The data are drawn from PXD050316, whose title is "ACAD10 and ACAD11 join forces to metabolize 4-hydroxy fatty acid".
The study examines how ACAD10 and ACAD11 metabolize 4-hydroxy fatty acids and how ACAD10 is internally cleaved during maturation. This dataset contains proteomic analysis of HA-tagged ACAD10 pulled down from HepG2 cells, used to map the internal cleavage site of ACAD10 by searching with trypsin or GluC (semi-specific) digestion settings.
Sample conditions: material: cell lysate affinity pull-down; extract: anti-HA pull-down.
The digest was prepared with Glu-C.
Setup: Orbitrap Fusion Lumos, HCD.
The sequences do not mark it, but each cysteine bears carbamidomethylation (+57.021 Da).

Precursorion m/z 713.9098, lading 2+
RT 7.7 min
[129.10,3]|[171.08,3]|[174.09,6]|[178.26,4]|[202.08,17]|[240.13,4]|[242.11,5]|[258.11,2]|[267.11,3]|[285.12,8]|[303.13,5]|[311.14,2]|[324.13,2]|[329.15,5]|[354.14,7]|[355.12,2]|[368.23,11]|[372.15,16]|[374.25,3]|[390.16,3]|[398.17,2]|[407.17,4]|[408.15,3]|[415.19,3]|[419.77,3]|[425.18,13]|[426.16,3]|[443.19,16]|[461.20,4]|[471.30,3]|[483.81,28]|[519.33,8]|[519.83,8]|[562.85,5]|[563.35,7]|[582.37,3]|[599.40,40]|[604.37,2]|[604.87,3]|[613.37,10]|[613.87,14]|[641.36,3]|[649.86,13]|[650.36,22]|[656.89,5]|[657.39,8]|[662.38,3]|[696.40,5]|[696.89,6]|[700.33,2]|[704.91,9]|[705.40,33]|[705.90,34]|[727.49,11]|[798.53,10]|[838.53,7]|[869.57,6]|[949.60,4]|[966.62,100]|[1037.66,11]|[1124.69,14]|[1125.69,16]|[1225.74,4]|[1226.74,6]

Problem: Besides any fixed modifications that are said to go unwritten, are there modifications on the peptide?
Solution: No, nothing to report.

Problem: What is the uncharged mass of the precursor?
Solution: Neutral mass: 1425.805 Da; formula: (m/z − 1.00728) × 2.

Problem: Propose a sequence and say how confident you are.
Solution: NSTSAPAAKPKRAK (firm)

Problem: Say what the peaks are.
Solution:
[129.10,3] y1-H2O|[171.08,3] ?|[174.09,6] a2|[178.26,4] ?|[202.08,17] b2|[240.13,4] internal-APA|[242.11,5] ?|[258.11,2] ?|[267.11,3] ?|[285.12,8] b3-H2O|[303.13,5] b3|[311.14,2] ?|[324.13,2] ?|[329.15,5] ?|[354.14,7] ?|[355.12,2] ?|[368.23,11] internal-PAAK|[372.15,16] b4-H2O|[374.25,3] y3|[390.16,3] b4|[398.17,2] ?|[407.17,4] ?|[408.15,3] ?|[415.19,3] ?|[419.77,3] ?|[425.18,13] ?|[426.16,3] ?|[443.19,16] b5-H2O|[461.20,4] b5|[471.30,3] ?|[483.81,28] y9++|[519.33,8] y10++|[519.83,8] y10++ 13C|[562.85,5] y11++|[563.35,7] y11++ 13C|[582.37,3] y5-NH3|[599.40,40] y5|[604.37,2] y12-H2O++|[604.87,3] y12-NH3++|[613.37,10] y12++|[613.87,14] y12++ 13C|[641.36,3] ?|[649.86,13] ?|[650.36,22] ?|[656.89,5] y13++|[657.39,8] y13++ 13C|[662.38,3] ?|[696.40,5] ?|[696.89,6] ?|[700.33,2] b8|[704.91,9] precursor-H2O++|[705.40,33] precursor-NH3++|[705.90,34] precursor-NH3++ 13C|[727.49,11] y6|[798.53,10] y7|[838.53,7] ?|[869.57,6] y8|[949.60,4] y9-NH3|[966.62,100] y9|[1037.66,11] y10|[1124.69,14] y11|[1125.69,16] y11 13C|[1225.74,4] y12|[1226.74,6] y12 13C